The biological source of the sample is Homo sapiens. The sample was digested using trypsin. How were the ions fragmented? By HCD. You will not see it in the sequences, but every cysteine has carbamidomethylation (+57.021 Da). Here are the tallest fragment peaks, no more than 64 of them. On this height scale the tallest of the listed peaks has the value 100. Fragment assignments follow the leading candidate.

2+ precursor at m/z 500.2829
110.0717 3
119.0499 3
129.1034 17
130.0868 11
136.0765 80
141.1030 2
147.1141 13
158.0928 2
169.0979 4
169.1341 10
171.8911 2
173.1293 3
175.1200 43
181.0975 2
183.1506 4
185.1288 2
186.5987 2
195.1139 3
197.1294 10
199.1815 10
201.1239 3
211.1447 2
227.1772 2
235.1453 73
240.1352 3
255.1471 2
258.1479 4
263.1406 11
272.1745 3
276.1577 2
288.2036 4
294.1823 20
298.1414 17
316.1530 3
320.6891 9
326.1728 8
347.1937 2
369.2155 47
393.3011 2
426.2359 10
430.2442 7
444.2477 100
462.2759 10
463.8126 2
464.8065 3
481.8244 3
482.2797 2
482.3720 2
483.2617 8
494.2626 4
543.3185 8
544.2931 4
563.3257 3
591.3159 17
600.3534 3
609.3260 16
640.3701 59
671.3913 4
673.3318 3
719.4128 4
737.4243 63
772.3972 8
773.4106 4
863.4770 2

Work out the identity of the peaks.
147.1141: y1 +K
276.1577: y2 +E
347.1937: y3 +A
444.2477: y4 +P
543.3185: y5 +V
640.3701: y6 +P
320.6891: y6^2+
737.4243: y7 +P
369.2155: y7^2+
263.1406: b2 +VY
129.1034: y1-H2O
130.0868: y1-NH3
258.1479: y2-H2O
426.2359: y4-H2O
719.4128: y7-H2O
235.1453: a2
141.1030: PA-CO internal
169.0979: PA internal
169.1341: PV-CO internal
195.1139: PP internal
197.1294: PV internal
294.1823: PPV internal
298.1414: PAE internal
462.2759: PPVPA internal
494.2626: PVPAE internal
591.3159: PPVPAE internal
136.0765: Imm-Y

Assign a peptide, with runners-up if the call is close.
VYPPVPAEK (confidence 99%)

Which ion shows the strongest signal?
m/z 444.2477: y4, the last 4 residues (PAEK), charge 1+.